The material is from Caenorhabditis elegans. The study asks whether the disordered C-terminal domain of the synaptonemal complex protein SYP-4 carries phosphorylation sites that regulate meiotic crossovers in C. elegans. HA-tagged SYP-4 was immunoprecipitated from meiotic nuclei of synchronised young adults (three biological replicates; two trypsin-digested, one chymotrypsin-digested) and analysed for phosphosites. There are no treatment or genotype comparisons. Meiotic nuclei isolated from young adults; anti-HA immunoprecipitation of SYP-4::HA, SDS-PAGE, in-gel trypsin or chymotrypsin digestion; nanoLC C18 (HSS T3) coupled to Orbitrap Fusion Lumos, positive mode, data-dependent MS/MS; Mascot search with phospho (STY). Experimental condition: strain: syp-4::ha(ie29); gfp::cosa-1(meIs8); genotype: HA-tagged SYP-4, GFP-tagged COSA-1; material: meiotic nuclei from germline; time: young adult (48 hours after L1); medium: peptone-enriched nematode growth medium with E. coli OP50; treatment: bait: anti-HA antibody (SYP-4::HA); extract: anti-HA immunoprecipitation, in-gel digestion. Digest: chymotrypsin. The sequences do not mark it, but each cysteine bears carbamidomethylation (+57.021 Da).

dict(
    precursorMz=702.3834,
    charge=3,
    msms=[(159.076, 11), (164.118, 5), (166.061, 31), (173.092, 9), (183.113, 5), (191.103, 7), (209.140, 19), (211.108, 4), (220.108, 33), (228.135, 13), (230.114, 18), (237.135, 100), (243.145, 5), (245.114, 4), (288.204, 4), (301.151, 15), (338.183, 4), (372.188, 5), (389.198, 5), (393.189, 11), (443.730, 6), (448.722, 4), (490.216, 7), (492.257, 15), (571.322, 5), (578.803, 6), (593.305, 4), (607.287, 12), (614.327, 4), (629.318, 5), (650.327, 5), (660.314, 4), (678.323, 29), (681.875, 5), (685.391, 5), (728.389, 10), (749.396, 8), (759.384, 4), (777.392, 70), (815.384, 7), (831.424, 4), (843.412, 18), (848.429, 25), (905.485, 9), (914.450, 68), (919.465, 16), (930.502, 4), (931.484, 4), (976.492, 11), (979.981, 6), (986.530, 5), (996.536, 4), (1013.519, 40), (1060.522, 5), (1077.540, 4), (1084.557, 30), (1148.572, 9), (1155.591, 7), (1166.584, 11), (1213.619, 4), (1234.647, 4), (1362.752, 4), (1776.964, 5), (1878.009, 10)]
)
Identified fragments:
m/z 777.392: y6
m/z 228.135: b2
m/z 1878.009: y16
m/z 905.485: y7
m/z 681.875: y11^2+
m/z 986.530: b9
m/z 389.198: y6^2+
m/z 1776.964: y15
m/z 759.384: y6-18
m/z 1362.752: y11
m/z 1234.647: y10
m/z 338.183: y2
m/z 996.536: y17^2+
m/z 211.108: b2-17
m/z 930.502: y16-18^2+
Assignment: LNTNATKKDTIKPQVDRY (99%)
Modified residues: none; Monoisotopic mass: 2104.1277 Da; Mass error: +0.3 ppm; From protein: Adenosylhomocysteinase (ahcy-1, P27604); Residues: 313-330; Organism: Caenorhabditis elegans; Precursor neutral mass: 2104.128 Da; Stretches of unproven order: N4-K7, T10-I11, P13-D16, R17-Y18